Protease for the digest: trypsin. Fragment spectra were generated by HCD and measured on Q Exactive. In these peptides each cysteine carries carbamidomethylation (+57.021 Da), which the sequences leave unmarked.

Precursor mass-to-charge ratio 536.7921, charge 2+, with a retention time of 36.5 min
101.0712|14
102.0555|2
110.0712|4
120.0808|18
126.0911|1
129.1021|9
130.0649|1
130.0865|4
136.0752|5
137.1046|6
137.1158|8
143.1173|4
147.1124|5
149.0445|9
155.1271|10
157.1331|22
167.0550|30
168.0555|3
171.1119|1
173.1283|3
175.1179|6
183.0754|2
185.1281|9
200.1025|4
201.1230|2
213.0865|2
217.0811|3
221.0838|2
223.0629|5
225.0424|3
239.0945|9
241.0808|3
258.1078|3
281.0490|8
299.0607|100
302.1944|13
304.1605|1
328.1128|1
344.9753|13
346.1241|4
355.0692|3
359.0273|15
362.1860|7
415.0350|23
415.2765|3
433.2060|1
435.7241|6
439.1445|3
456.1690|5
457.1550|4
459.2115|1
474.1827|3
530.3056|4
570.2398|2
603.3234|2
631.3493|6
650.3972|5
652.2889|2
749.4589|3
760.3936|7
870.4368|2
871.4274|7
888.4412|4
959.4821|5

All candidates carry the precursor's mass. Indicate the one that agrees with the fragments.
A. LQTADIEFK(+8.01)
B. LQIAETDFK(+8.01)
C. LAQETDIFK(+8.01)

C; LAQETDIFK(+8.01). Matches among the b and y ions: 3 for A, 3 for B and 9 for C.

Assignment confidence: 0.99
Labelled peaks:
- 101.0712: imm Q
- 102.0555: imm E
- 120.0808: imm F
- 137.1158: y(1)-H2O
- 155.1271: y(1)
- 157.1331: a(2)
- 185.1281: b(2)
- 302.1944: y(2)
- 328.1128: int(ETD-H2O)
- 346.1241: int(ETD)
- 415.2765: y(3)
- 435.7241: y(7)-H2O 2+
- 474.1827: int(QETD)
- 530.3056: y(4)
- 631.3493: y(5)
- 760.3936: y(6)
- 870.4368: y(7)-H2O
- 871.4274: y(7)-NH3
- 888.4412: y(7)
- 959.4821: y(8)